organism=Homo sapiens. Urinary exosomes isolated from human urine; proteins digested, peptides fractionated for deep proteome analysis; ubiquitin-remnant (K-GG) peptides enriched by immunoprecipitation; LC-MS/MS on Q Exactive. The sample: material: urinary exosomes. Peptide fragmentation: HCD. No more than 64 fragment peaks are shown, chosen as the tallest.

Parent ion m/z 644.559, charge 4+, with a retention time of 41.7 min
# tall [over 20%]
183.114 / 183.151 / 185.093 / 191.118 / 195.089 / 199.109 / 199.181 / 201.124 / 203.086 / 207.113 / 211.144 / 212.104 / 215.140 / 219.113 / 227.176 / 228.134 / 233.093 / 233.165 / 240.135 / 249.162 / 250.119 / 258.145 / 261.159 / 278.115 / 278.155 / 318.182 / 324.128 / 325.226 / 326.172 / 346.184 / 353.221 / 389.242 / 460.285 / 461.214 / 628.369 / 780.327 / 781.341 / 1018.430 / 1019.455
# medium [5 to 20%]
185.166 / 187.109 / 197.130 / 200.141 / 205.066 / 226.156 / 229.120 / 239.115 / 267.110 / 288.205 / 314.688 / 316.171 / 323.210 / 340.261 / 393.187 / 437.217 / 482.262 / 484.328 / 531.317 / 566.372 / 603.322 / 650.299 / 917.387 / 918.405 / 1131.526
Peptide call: SLNYGGIGM(+15.99)VIGHEITHGFDDNGR
Certainty: 90%
Backbone bonds with an ion: 7 of 23; Protein: Neprilysin (MME, P08473); Organism: Homo sapiens
Assignments:
* 346.18 = y3
* 461.21 = y4
* 780.33 = y7
* 917.39 = y8
* 1018.43 = y9
* 1131.53 = y10
* 201.12 = b2
* 183.11 = b2-H2O